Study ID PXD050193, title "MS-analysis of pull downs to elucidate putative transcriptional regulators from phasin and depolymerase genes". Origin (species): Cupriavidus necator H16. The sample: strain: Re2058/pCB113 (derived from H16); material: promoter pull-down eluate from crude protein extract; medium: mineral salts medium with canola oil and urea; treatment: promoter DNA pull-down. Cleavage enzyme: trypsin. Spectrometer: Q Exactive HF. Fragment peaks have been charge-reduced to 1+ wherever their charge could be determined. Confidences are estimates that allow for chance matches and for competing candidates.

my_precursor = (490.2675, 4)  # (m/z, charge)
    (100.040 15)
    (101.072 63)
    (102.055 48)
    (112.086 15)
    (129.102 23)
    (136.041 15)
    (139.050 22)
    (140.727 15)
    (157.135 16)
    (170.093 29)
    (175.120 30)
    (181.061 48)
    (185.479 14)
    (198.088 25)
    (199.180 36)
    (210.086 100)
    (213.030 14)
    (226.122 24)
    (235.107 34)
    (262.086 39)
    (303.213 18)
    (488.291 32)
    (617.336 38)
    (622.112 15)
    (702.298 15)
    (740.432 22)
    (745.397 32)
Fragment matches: 101.072 is immonium Q | 102.055 is immonium E | 262.086 is b2+ | 617.336 is y5+ | 745.397 is y6+ | 488.291 is y4+ | 175.120 is y1+ | 198.088 is b2-CH4SO+ | 303.213 is y2+ | 112.086 is immonium R-NH3
Best candidate: NM[Oxidation]LIDRELLVQEANKR - 90%
Chemical formula: C82H144N26O27S; Theoretical neutral mass: 1957.0415 Da; Precursor mass error: -0.3 ppm; Matched intensity: 43%; Bonds covered: 6 of 15; Taxon: Cupriavidus necator; Measured neutral mass: 1957.041 Da